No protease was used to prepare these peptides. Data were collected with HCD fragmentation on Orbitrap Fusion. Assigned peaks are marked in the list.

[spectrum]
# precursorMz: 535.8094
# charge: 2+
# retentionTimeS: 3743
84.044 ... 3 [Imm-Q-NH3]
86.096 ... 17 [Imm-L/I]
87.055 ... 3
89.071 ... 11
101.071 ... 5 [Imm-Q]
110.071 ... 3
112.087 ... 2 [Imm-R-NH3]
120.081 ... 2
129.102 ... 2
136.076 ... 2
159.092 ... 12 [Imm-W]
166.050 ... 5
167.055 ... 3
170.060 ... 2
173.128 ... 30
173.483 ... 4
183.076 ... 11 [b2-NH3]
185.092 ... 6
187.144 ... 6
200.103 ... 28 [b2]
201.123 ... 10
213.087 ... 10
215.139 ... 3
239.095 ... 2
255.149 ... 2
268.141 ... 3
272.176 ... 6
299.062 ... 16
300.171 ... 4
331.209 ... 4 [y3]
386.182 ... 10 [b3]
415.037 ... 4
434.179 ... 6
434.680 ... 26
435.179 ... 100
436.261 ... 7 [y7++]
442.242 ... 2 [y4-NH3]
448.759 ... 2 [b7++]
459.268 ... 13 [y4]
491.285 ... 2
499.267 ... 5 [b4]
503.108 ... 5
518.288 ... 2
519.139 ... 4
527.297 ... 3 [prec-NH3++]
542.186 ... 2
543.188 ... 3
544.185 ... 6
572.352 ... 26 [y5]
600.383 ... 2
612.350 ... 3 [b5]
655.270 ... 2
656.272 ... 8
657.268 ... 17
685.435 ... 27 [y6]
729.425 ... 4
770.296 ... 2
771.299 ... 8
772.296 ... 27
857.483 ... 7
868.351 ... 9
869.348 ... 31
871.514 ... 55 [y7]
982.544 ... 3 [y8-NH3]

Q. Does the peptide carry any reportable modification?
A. No modifications to list.

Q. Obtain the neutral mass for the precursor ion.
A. (m/z − 1.00728) × 2 = 1069.604 Da.

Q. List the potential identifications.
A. AQWLIQRGV
Confidence: 99%
Other contenders: none

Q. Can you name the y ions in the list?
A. y3, y4, y5, y6 and y7.

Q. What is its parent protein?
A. Fatty acid synthase (FASN, P49327), residues 1901 to 1909.